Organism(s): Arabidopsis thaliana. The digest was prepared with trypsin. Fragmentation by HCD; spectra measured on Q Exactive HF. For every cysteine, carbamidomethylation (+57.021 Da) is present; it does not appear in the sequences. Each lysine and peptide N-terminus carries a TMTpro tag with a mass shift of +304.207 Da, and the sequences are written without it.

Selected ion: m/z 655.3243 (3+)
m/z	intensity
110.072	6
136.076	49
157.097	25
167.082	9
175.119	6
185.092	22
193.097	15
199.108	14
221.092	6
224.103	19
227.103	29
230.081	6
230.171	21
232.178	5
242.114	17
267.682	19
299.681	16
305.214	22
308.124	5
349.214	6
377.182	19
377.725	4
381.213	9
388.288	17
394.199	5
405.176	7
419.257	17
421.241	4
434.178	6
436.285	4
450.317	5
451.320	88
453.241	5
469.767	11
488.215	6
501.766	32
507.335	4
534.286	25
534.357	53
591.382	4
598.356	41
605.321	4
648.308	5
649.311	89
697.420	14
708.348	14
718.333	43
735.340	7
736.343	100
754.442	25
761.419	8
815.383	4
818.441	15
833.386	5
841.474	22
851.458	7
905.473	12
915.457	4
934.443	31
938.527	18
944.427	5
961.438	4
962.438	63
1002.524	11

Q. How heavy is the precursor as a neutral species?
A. That works out to 1962.951 Da: (m/z − 1.00728) × 3.

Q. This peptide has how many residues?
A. The peptide is 12 residues long.

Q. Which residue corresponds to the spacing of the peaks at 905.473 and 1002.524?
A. Between the peaks lies a gap of 97.051, matching proline (P), for which the residue mass is 97.053.

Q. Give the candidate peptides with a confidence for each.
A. NDDSPEPSGYM(ox)K
Certainty: very strong
Alternative assignments: none

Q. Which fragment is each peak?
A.
y1 451.320
y2 598.356
y2++ 299.681
y3 761.419
y3++ 381.213
y4 818.441
y5 905.473
y5++ 453.241
y6 1002.524
y6++ 501.766
b1 419.257
b2 534.286
b3 649.311
b4 736.343
b6 962.438
y2-CH4SO 534.357
y2-CH4SO++ 267.682
y3-CH4SO 697.420
y3-CH4SO++ 349.214
y4-CH4SO 754.442
y5-CH4SO 841.474
y5-CH4SO++ 421.241
y6-CH4SO 938.527
y6-CH4SO++ 469.767
b4-H2O 718.333
b5-H2O 815.383
b6-H2O 944.427
a4 708.348
a6 934.443
internal-SP-CO 157.097
internal-SP-H2O 167.082
internal-SP 185.092
internal-GY-CO 193.097
internal-PE-CO 199.108
internal-GY 221.092
internal-PSG-H2O 224.103
internal-PE 227.103
internal-PSG 242.114
internal-SGY 308.124
internal-PSGY 405.176
immonium Y 136.076
whole tag 305.214